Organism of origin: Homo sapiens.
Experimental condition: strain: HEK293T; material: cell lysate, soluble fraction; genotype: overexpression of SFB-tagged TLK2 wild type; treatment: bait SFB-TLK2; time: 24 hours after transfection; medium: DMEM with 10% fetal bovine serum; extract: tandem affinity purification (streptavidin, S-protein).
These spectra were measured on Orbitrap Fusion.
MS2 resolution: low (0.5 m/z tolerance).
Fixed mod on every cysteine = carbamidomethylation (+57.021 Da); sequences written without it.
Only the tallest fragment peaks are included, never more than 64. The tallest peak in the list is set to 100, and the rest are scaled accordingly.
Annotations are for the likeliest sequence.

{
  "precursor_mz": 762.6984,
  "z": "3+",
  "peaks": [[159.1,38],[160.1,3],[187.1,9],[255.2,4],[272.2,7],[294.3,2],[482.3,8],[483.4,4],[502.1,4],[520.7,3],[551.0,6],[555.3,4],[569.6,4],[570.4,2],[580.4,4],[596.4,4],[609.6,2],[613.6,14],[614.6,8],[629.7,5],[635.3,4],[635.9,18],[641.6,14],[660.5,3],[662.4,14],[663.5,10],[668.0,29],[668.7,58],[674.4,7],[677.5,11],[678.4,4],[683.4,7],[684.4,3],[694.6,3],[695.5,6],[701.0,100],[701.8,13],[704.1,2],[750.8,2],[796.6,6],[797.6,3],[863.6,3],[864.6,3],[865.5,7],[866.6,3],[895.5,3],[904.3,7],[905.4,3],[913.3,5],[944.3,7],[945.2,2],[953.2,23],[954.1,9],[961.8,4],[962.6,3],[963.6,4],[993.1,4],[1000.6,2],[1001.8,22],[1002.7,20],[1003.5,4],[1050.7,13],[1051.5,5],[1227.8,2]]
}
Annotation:
272.2 → y2 +PR
482.3 → y4 +PL
596.4 → y5 +N
683.4 → y6 +S
796.6 → y7 +L
963.6 → y8 +S[+79.9663]
668.7 → y17^3
1050.7 → y18^2 +P
701.0 → y18^3
187.1 → b2 +SV
662.4 → b12^2
255.2 → y2-NH3
865.5 → y8-H3PO4
863.6 → b9-H3PO4
613.6 → b12-H3PO4^2
159.1 → a2
635.9 → y17-H3PO4^3 or y16^3
953.2 → y17-H3PO4^2 or y16^2
1001.8 → y17^2 or y18-H3PO4^2
684.4 → y6 iso1
797.6 → y7 iso1
866.6 → y8-H3PO4 iso1
Possible sequences:
1) SVPPVARSS[+79.9663]PQHS[+79.9663]LSNPLPR: more likely than not, 70%
2) SVPPVARS[+79.9663]SPQHS[+79.9663]LSNPLPR: less likely, 25%
The peaks do not settle the modification site.
From protein: Serine/threonine-protein kinase tousled-like 2 (TLK2, Q86UE8)
Position in protein: 103-122
Organism: Homo sapiens
Measured neutral mass: 2285.073 Da